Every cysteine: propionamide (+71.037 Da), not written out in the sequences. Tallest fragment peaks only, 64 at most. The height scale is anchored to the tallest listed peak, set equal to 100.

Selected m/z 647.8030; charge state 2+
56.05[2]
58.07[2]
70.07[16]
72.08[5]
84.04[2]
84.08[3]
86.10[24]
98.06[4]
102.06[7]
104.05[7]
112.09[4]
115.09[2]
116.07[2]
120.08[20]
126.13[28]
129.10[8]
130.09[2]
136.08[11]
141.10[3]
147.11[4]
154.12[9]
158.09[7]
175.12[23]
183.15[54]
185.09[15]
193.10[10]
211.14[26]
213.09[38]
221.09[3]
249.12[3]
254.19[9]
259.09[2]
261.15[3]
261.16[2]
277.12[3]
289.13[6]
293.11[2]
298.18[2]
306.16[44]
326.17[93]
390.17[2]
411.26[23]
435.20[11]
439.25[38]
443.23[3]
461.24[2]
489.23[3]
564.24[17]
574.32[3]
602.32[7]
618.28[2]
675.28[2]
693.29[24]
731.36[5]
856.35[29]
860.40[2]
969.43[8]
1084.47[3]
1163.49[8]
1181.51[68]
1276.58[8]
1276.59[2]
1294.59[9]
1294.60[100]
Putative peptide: DLPYEEEIMR
Probability: 0.85
Close rivals: DLPYEEIEMR, 0.05
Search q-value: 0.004
Protein: Pre-mRNA-splicing factor SYF1 (XAB2, Q9HCS7)
Measured neutral mass: 1293.591 Da
Specificity: one end was not made by the enzyme
Order not fixed by the main ion series: D1-P3, E6-I8
Fragment matches (top candidate):
70.07	imm P
84.04	imm E-H2O
86.10	imm L/I
102.06	imm E
104.05	imm M
112.09	imm R-NH3
136.08	imm Y
158.09	y1-NH3
175.12	y1
289.13	y2-NH3
298.18	a3
306.16	y2
326.17	b3
390.17	int(PYE)
461.24	a4
489.23	b4
618.28	b5
969.43	y7
1294.60	prec

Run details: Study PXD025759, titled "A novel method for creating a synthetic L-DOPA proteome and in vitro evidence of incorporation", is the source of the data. Taxonomy: Homo sapiens. Conditions of this sample: strain: SH-SY5Y; material: cell lysate tryptic digest (pooled, untreated cells); treatment: none (unconverted control digest); dose: none. Peptides were generated by digestion with trypsin. The data come from Q Exactive.